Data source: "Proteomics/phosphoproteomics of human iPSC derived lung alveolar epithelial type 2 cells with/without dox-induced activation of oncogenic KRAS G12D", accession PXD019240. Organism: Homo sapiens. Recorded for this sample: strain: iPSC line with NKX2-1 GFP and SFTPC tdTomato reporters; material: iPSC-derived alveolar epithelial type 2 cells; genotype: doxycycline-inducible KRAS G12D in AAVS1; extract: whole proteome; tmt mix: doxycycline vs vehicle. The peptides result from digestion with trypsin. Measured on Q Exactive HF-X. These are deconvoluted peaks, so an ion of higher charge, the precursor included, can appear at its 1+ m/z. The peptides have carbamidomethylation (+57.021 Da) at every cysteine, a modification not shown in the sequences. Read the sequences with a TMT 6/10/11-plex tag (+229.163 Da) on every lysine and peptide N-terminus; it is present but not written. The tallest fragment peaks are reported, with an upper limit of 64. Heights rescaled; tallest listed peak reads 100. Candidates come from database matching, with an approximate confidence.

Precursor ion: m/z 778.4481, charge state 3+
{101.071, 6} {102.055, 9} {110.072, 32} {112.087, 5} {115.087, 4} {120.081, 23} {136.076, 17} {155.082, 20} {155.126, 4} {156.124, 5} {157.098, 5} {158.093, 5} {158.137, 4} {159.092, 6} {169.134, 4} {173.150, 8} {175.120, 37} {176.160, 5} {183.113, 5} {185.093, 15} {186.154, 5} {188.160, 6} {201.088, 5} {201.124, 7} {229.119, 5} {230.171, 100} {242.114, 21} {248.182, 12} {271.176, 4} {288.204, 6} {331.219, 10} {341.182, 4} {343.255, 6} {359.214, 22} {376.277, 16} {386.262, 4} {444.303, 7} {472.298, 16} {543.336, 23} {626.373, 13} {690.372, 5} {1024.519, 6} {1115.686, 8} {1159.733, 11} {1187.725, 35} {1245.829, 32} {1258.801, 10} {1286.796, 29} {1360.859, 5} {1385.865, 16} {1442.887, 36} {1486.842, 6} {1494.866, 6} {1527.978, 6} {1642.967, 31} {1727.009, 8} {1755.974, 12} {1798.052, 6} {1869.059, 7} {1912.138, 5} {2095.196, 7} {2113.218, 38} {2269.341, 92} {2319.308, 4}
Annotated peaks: [(175.12, "y1 +R"), (288.20, "y2 +L"), (1245.83, "y8"), (1360.86, "y9 +D"), (359.21, "b1 +E"), (472.30, "b2 +L"), (543.34, "b3 +A"), (690.37, "b4 +M[Oxidation]"), (158.09, "y1-NH3"), (271.18, "y2-NH3"), (1727.01, "y13-CH4SO"), (1798.05, "y14-CH4SO"), (626.37, "b4-CH4SO"), (1024.52, "b8-CH4SO"), (1494.87, "b10-CH4SO"), (1755.97, "b12-CH4SO"), (1869.06, "b13-CH4SO"), (331.22, "a1"), (444.30, "a2"), (102.06, "imm. E"), (112.09, "imm. R-NH3"), (120.08, "imm. F"), (230.17, "cleaved tag")]
Top hit: ELAM[Oxidation]PGEDLKFNLILR
How sure: secure, 99%
Mods: oxidation on M4
Calculated mass: 2332.3230 Da
Matched intensity: 39%
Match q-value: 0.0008
Source protein: Elongation factor Tu, mitochondrial (TUFM, P49411)
Organism: Homo sapiens
Measured neutral mass: 2332.322 Da
Residues whose order the peaks leave open: P5-E7, L9-I14